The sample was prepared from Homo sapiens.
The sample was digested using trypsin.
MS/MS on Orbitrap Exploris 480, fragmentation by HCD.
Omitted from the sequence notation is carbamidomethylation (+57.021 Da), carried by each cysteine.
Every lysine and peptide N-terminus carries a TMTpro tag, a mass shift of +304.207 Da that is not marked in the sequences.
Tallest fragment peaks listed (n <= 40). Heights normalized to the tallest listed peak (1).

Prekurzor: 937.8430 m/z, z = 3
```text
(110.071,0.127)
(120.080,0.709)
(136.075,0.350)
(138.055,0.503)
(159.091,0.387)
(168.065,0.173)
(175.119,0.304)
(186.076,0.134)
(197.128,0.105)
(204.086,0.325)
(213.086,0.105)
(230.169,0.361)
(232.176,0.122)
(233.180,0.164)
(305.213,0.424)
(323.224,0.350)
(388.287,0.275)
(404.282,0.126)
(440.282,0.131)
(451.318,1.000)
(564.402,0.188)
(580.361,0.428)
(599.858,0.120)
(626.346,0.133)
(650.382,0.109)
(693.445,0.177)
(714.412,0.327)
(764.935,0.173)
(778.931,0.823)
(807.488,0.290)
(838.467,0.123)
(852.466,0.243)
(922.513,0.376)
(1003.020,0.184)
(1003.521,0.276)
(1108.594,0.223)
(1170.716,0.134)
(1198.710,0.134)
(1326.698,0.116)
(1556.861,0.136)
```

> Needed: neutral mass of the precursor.
2810.507 Da = 3 × (m/z − 1.00728).

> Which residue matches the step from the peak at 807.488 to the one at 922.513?
For a gap of 115.025, the match is aspartate (D), with residue mass 115.027.

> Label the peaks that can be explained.
y_1 = 451.318, y_2 = 580.361, y_3 = 693.445, y_4 = 807.488, y_5 = 922.513, y_6 = 1108.594, b_8 = 1198.710, b_8 2+ = 599.858, b_9 2+ = 650.382, b_10 2+ = 714.412, b_11 = 1556.861, b_11 2+ = 778.931, b_12 2+ = 852.466, b_14 2+ = 1003.020, a_8 = 1170.716, int(PV) = 197.128, imm F = 120.080, imm W = 159.091, whole tag = 305.213, b_14 2+ isotope = 1003.521

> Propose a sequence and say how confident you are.
LREQ[Deamidated]LGPVTQEFWDNLEK (very likely)

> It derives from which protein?
Apolipoprotein A-I (APOA1, P02647), residues 84 to 101.

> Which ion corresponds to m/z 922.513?
What appears at m/z 922.513 is y_5, namely the last 5 residues (DNLEK), charge 1+.

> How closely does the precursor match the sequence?
That is an error of -1.0 ppm, since the calculated m/z is 937.8439.

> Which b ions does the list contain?
b8, b9, b10, b11, b12 and b14.